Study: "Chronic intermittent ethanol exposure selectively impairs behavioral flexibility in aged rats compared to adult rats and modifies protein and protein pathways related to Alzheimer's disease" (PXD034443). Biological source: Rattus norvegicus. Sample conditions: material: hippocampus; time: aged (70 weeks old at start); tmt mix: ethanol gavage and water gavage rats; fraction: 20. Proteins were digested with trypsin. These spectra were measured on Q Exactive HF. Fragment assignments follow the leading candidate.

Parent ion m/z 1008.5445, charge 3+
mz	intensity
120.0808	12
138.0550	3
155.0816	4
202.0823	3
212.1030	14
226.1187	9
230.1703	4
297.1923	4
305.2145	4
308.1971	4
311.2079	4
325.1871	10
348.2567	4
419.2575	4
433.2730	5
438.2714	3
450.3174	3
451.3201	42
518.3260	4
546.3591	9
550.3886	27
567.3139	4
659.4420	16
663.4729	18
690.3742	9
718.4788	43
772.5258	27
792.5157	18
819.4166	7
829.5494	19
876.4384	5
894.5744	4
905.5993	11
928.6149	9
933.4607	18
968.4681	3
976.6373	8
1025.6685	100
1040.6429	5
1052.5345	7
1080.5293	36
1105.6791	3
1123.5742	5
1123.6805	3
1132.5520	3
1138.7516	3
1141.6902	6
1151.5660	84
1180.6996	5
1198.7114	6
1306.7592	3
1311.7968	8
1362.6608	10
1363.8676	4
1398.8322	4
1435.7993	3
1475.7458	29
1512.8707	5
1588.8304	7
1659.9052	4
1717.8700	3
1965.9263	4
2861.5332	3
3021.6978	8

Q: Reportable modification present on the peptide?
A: Yes, record a TMTpro tag on the N-terminus and a TMTpro tag on K23.

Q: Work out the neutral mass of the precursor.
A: Neutral mass: 3022.612 Da; formula: (m/z − 1.00728) × 3.

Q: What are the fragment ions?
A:
451.3201  y(1)
550.3886  y(2)
663.4729  y(3)
792.5157  y(4)
905.5993  y(5)
976.6373  y(6)
1105.6791  y(7)
1306.7592  y(9)
1435.7993  y(10)
419.2575  b(1)
518.3260  b(2)
690.3742  b(4)
819.4166  b(5)
876.4384  b(6)
933.4607  b(7)
1080.5293  b(8)
1151.5660  b(9)
1362.6608  b(11)
1475.7458  b(12)
1588.8304  b(13)
1717.8700  b(14)
1052.5345  a(8)
1123.5742  a(9)
202.0823  int. NS
212.1030  int. PN
325.1871  int. PNI
438.2714  int. PNIL
567.3139  int. PNILE
120.0808  immonium F
305.2145  intact tag

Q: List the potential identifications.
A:
  (tmtpro)-NVGDEGGFAPNILENSEALELVK(tmtpro) (0.99)

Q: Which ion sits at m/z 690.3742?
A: The peak at m/z 690.3742 is the ion b(4), which here means the first 4 residues (NVGD), charge 1+.

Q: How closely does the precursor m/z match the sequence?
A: The calculated m/z is 1008.5442, so the error is +0.3 ppm.

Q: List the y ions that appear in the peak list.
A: y1, y2, y3, y4, y5, y6, y7, y9 and y10.

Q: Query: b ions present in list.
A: b1, b2, b4, b5, b6, b7, b8, b9, b11, b12, b13 and b14.